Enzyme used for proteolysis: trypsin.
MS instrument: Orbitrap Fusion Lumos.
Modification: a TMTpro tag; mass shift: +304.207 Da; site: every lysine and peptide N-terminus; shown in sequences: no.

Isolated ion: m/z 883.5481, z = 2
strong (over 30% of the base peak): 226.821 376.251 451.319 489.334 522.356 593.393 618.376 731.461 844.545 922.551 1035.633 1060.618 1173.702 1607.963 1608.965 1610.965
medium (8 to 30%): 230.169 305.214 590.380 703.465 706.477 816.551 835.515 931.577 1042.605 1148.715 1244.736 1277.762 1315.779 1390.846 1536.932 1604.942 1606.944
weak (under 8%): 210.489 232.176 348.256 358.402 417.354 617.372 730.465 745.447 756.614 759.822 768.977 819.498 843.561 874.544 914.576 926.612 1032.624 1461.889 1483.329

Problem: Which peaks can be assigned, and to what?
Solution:
451.32 y1
522.36 y2
593.39 y3
706.48 y4
835.52 y5
922.55 y6
1035.63 y7
1148.72 y8
1277.76 y9
1390.85 y10
376.25 b1
489.33 b2
618.38 b3
731.46 b4
844.55 b5
931.58 b6
1060.62 b7
1173.70 b8
1244.74 b9
1315.78 b10
1042.61 b7-H2O
348.26 a1
590.38 a3
703.47 a4
816.55 a5
1032.62 a7
874.54 p-H2O++
305.21 cleaved tag

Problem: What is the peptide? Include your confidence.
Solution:
- ALEIISELAAK (99%)

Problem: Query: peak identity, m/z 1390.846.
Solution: m/z 1390.846 is labelled y10, which refers to the last 10 residues (LEIISELAAK), charge 1+.